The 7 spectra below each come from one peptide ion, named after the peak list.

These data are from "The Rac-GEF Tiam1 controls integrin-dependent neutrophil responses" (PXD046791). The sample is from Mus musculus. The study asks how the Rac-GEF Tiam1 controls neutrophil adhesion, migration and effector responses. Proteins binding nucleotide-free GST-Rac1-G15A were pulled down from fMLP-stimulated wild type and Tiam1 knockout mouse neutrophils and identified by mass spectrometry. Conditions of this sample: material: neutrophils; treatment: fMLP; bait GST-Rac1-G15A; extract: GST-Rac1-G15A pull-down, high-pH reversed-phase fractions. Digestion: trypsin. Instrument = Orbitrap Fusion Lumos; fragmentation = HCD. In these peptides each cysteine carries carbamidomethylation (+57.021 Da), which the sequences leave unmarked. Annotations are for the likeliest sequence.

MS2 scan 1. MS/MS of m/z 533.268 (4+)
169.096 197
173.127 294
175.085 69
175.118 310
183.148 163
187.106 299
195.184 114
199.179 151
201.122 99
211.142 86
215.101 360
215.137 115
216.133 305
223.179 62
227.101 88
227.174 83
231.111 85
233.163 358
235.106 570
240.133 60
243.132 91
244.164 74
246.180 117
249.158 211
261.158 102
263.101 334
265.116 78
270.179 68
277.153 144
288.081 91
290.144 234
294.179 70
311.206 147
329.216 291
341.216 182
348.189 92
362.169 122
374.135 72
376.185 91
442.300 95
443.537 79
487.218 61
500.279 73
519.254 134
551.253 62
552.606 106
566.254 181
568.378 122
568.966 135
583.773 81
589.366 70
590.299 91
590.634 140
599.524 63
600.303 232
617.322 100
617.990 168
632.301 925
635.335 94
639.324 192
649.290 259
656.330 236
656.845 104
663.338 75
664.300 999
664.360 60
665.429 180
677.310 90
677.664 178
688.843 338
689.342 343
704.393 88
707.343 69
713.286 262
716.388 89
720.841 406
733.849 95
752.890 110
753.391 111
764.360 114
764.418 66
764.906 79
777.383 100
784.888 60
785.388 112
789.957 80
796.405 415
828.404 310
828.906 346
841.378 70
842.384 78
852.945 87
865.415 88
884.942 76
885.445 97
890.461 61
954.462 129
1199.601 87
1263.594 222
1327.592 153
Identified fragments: y1 +R at 175.118, y2 +D at 290.144, y4 +FE at 566.254, y5 +M[Oxidation] at 713.286, y6 +K at 841.378, y7 +L at 954.462, y8^2 +M[Oxidation] at 551.253, y10 +PE at 1327.592, y10^2 at 664.300, y11^2 +L at 720.841, y12^2 +K at 784.888, y13^2 +S at 828.404, y13^3 at 552.606, y14^2 +L at 884.942, y14^3 at 590.299, y15^3 +F at 639.324, y16^3 +D at 677.664, b2 +VD at 215.101, b3 +F at 362.169, y5-CH4SO at 649.290, y6-CH4SO at 777.383, y7-CH4SO at 890.461, y8-CH4SO^2 at 519.254, y10-CH4SO at 1263.594, y10-CH4SO^2 at 632.301, y11-CH4SO^2 at 688.843, y12-CH4SO^2 at 752.890, y13-CH4SO^2 at 796.405, y14-CH4SO^2 at 852.945, a2 at 187.106, int. LSK-H2O at 311.206, int. LSK at 329.216, int. FLS at 348.189, int. PEM[Oxidation] at 374.135, int. DFL at 376.185, int. LSKL at 442.300, int. LPEM[Oxidation] at 487.218, y14^3 iso1 at 590.634, y11-CH4SO^2 iso1 at 689.342, y12-CH4SO^2 iso1 at 753.391, y12^2 iso1 at 785.388, y13^2 iso1 at 828.906, y14^2 iso1 at 885.445
Peptide: VDFLSKLPEM[Oxidation]LKM[Oxidation]FEDR
Probability: 99%
Runners-up: none
PTMs: oxidation on M10 and oxidation on M13 | Elemental formula: C95H152N22O29S2 | Cleavages seen: 14 of 16 | Species: Schistosoma japonicum

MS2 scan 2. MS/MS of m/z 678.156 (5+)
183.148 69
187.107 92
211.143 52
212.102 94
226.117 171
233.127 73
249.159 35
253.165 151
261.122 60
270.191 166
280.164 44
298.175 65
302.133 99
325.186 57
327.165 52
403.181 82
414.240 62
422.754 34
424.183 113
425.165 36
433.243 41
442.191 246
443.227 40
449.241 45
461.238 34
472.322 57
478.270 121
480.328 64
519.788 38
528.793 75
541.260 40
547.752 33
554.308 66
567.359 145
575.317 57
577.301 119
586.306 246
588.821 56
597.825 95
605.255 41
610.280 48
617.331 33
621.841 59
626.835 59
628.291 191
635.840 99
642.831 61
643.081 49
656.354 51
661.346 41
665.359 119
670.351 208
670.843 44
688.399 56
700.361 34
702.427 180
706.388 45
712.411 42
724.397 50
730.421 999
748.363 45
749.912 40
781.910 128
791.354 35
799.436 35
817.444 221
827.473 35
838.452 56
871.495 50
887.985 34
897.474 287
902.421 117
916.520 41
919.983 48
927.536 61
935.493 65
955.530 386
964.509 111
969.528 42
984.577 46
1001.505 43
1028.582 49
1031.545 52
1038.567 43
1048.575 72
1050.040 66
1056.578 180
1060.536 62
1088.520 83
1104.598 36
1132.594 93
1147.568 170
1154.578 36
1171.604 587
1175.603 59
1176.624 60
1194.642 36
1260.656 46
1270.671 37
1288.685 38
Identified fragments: y4 at 472.322, y6 +SM[Oxidation] at 706.388, y8 +TQ at 935.493, y9 +L at 1048.575, y13^2 at 724.397, y14^2 +D at 781.910, y15^2 +I at 838.452, y16^2 +Y at 919.983, y17^2 +Y at 1001.505, y18^2 +P at 1050.040, y18^3 at 700.361, b5 at 575.317, b6 +L at 688.399, b7 +E at 817.444, b8 +F at 964.509, b10 +PN at 1175.603, b11 +L at 1288.685, y2-H2O at 270.191, y8-CH4SO at 871.495, y9-CH4SO at 984.577, y9-NH3 at 1031.545, y14-CH4SO^2 at 749.912, y16-CH4SO^2 at 887.985, b7-H2O at 799.436, b11-H2O at 1270.671, b11-H2O^2 at 635.840, precursor-CH4SO^5 at 665.359
Peptide: KFELGLEFPNLPYYIDGDVKLTQSM[Oxidation]AIIR
Probability: 99%
Runners-up: none
PTMs: oxidation on M25 | Elemental formula: C157H244N36O45S | Cleavages seen: 15 of 28 | Species: Schistosoma japonicum

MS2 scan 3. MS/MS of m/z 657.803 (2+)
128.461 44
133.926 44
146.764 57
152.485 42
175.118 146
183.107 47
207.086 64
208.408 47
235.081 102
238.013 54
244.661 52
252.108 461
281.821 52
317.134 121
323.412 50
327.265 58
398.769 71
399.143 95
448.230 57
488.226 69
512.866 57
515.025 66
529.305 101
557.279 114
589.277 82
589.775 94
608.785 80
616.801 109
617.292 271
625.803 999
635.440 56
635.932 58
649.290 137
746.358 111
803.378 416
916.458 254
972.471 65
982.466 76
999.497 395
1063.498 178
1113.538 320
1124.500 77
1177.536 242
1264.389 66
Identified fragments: y1 +R at 175.118, y4 +PKE at 529.305, y6 +GC at 746.358, y7 +G at 803.378, y8 +L at 916.458, y9 +M[Oxidation] at 1063.498, y10 +N at 1177.536, y10^2 at 589.277, b2 +HN at 252.108, b3 +M[Oxidation] at 399.143, y9-CH4SO at 999.497, y10-CH4SO at 1113.538, b2-NH3 at 235.081, b4-CH4SO at 448.230, precursor-CH4SO^2 at 625.803, precursor-NH3^2 at 649.290, y10^2 iso1 at 589.775
Peptide: HNM[Oxidation]LGGCPKER
Probability: 99%
Runners-up: none
PTMs: oxidation on M3 | Elemental formula: C52H87N19O17S2 | Cleavages seen: 7 of 10 | Species: Schistosoma japonicum

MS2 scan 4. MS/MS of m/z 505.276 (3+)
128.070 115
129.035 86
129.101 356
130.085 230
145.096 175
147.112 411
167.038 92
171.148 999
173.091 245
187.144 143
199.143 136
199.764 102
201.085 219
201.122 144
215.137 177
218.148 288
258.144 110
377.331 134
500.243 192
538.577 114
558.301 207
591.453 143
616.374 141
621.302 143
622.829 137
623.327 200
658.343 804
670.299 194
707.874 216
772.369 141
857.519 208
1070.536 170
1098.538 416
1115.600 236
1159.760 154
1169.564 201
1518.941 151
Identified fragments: y1 +K at 147.112, y2 +A at 218.148, y5 +RLE at 616.374, y7 +QL at 857.519, y9 +EE at 1115.600, y9^2 at 558.301, y10^2 +E at 622.829, y11^2 +A at 658.343, y12^2 +V at 707.874, b2 +VV at 199.143, y1-H2O at 129.101, y1-NH3 at 130.085, y2-NH3 at 201.122, a2 at 171.148, int. AE-CO at 173.091, int. AE at 201.085, y10^2 iso1 at 623.327
Peptide: VVAEEEQLRLEAK
Probability: 99%
Runners-up: none
PTMs: none | Elemental formula: C65H112N18O23 | Cleavages seen: 8 of 12 | Species: Mus musculus

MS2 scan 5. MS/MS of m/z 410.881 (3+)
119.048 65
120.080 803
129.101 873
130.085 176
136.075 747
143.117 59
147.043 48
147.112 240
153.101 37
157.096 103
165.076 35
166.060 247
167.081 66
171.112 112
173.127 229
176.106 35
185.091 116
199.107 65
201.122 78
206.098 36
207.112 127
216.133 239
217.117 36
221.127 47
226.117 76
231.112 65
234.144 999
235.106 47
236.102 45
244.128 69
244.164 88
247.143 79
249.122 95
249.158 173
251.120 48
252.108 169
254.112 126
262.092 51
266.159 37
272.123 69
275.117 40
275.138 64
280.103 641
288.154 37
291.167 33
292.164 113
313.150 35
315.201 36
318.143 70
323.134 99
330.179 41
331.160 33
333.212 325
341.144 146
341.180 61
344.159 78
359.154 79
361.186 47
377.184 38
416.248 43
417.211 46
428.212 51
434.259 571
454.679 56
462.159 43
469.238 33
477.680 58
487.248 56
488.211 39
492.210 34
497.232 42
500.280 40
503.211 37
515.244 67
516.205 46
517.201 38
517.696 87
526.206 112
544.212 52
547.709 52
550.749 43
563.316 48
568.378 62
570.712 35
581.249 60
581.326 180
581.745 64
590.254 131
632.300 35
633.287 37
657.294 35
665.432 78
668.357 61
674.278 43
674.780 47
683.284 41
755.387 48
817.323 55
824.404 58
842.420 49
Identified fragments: y1 +K at 147.112, y2 +S at 234.144, y3 +V at 333.212, y4 +T at 434.259, y5 +F at 581.326, y5^2 at 291.167, y6 +S at 668.357, y7 +S at 755.387, y8 +S at 842.420, b2 +YK at 292.164, y1-H2O at 129.101, y1-NH3 at 130.085, y2-H2O at 216.133, y2-NH3 at 217.117, y3-H2O at 315.201, y4-H2O at 416.248, y5-H2O at 563.316, y8-H2O at 824.404, b2-NH3 at 275.138, b6-H2O at 632.300, b6-NH3 at 633.287, int. PS-CO at 157.096, int. PS-H2O at 167.081, int. TV-CO at 173.127, int. PS at 185.091, int. TV at 201.122, int. SF-CO at 207.112, int. FT-CO at 221.127, int. FT-H2O at 231.112, int. SF at 235.106, int. FT at 249.122, int. PSS-H2O at 254.112, int. PSS at 272.123, int. TVS at 288.154, int. PSSS at 359.154, imm(F) at 120.080, imm(Y) at 136.075
Peptide: YKPSSSFTVSK
Probability: 99%
Runners-up: none
PTMs: none | Elemental formula: C56H87N13O18 | Cleavages seen: 9 of 10 | Species: Mus musculus

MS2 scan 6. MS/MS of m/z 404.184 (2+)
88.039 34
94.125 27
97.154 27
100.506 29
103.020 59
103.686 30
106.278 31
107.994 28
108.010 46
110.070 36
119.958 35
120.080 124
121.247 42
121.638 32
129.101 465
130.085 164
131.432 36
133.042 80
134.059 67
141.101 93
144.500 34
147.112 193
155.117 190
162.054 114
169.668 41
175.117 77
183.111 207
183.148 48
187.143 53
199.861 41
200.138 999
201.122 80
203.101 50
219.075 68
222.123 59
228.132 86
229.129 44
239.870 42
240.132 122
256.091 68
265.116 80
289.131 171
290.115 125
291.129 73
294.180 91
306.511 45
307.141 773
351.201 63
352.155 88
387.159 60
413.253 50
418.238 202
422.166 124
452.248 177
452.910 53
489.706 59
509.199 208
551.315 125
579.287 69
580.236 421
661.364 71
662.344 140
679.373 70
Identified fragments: y1 +K at 147.112, y2 +C at 307.141, y3 +D at 422.166, y4 +S at 509.199, y5 +A at 580.236, b2 +NI at 228.132, y1-H2O at 129.101, y1-NH3 at 130.085, y2-H2O at 289.131, y2-NH3 at 290.115, a2 at 200.138, imm(D) at 88.039, imm(C(cam)) at 133.042
Peptide: NIASDCK
Probability: 98%
Runners-up: none
PTMs: only the fixed ones | Elemental formula: C31H54N10O13S | Cleavages seen: 5 of 6 | Species: Mus musculus

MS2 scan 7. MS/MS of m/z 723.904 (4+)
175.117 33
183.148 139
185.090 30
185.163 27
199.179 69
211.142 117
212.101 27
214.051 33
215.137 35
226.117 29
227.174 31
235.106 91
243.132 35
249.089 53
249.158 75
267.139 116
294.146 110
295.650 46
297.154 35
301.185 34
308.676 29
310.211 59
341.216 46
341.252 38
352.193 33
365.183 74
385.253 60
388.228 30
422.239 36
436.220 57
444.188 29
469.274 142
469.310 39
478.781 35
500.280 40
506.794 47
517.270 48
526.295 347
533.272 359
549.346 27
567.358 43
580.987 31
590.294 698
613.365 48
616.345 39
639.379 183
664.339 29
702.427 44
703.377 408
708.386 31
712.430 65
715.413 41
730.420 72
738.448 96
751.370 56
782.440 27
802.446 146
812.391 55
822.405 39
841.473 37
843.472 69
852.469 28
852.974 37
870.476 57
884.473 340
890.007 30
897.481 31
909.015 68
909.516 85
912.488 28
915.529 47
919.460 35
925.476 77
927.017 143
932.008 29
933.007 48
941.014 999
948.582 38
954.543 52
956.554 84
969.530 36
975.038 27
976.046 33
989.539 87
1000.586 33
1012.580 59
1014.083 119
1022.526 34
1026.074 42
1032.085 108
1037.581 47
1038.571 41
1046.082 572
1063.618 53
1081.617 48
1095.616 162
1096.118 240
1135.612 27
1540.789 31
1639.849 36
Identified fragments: y2 +M[Oxidation]K at 294.146, y3 +A at 365.183, y4 +A at 436.220, y5 +P at 533.272, y5^2 at 267.139, y6 +G at 590.294, y6^2 at 295.650, y7 +L at 703.377, y7^2 at 352.193, y8 +V at 802.446, y9 +L at 915.529, y10 +P at 1012.580, y10^2 at 506.794, y16^2 at 912.488, b3 +KIV at 341.252, b5 +GA at 469.310, b6 +M[Oxidation] at 616.345, b6^2 at 308.676, b7 +V at 715.413, b8 +Q at 843.472, b8^2 at 422.239, b9 +I at 956.554, b9^2 at 478.781, b15^2 at 884.473, b16^2 +L at 941.014, b17^2 +P at 989.539, b18^2 +L at 1046.082, b19^2 +V at 1095.616, y3-CH4SO at 301.185, y5-CH4SO at 469.274, y6-CH4SO at 526.295, y7-CH4SO at 639.379, y8-CH4SO at 738.448, y10-CH4SO at 948.582, b16-H2O^2 at 932.008, int. LP-CO at 183.148, int. II-CO at 199.179, int. LP at 211.142, int. IT at 215.137, int. GPA at 226.117, int. II at 227.174, int. GPAA at 297.154, int. PLV at 310.211, int. VQI at 341.216, b19^2 iso1 at 1096.118
Peptide: KIVGAM[Oxidation]VQIITYRDYLPLVLGPAAM[Oxidation]K
Probability: 99%
Runners-up: none
PTMs: oxidation on M6 and oxidation on M25 | Elemental formula: C133H222N32O35S2 | Cleavages seen: 17 of 25 | Species: Mus musculus